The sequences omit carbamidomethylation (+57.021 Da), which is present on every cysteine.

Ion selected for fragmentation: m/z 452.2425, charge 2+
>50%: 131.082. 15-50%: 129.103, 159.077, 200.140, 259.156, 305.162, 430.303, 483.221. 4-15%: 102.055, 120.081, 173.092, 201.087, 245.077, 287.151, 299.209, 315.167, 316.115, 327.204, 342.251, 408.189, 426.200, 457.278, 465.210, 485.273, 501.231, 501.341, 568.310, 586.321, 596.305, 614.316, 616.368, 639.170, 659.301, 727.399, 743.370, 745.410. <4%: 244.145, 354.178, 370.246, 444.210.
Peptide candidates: {"SAEDAKGLL": "very strong"}
Mods: none; Theoretical neutral mass: 902.4709 Da; Precursor error: -0.5 ppm; Matched intensity: 55%; Cleavages seen: 5 of 8; Protein's organism: Caenorhabditis elegans; Neutral mass: 902.470 Da; Stretches of unproven order: S1-A2, K6-G7
Identified fragments: a2+ (131.082), b2+ (159.077), y4+ (430.303), int AK (200.140), y6+ (616.368), y5+ (501.341), y7+ (745.410), int ED (245.077), int AED (316.115), int AE-CO (173.092), imm(E) (102.055), y7-H2O+ (727.399), int AE (201.087), b7+ (659.301), int DAK (315.167), int KGL (299.209), int AKGL (370.246), int EDAK (444.210)

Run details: Source organism: Caenorhabditis elegans. Meiotic nuclei isolated from young adults; anti-HA immunoprecipitation of SYP-4::HA, SDS-PAGE, in-gel trypsin or chymotrypsin digestion; nanoLC C18 (HSS T3) coupled to Orbitrap Fusion Lumos, positive mode, data-dependent MS/MS; Mascot search with phospho (STY). Digestion enzyme: chymotrypsin.